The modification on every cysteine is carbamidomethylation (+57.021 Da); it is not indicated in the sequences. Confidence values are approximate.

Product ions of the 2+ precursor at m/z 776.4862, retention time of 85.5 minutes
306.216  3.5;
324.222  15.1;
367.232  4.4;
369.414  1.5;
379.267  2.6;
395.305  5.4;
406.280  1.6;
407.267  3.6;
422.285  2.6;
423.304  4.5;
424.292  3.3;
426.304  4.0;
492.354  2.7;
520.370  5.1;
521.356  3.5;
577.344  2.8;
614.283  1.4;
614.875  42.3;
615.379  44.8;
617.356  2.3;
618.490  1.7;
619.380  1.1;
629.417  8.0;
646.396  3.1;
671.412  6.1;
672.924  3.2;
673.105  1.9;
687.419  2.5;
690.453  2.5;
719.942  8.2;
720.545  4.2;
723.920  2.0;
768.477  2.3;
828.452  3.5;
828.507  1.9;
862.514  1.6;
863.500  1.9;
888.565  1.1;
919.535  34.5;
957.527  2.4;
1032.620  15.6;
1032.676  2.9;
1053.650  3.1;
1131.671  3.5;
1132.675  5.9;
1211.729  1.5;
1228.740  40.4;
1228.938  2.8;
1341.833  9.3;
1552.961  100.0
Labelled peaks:
y11(2+) 13C	615.379
y11(2+)	614.875
y11	1228.740
y8	919.535
y9	1032.620
y12	1341.833
y13(2+)	719.942
y12(2+)	671.412
internal PVIG	367.232
internal PLPV	407.267
b3-H2O	306.216
b7	690.453
y7	862.514
Putative IDs:
1) IPLPVIGSFINLLR, probability 99%
Modified residues: none | Formula: C75H126N18O17 | Precursor mass error: +1.9 ppm | Explained intensity: 50% | Cleavages seen: 6 of 13 | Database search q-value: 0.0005 | Neutral mass: 1550.958 Da | Order taken from the database: P4-V5, S8-R14

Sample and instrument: Sampled organism(s): Flavobacterium johnsoniae. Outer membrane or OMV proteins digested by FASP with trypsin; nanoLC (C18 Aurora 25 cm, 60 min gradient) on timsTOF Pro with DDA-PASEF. Conditions of this sample: medium: CYE medium. The proteins had been digested by trypsin. Instrument = timsTOF Pro.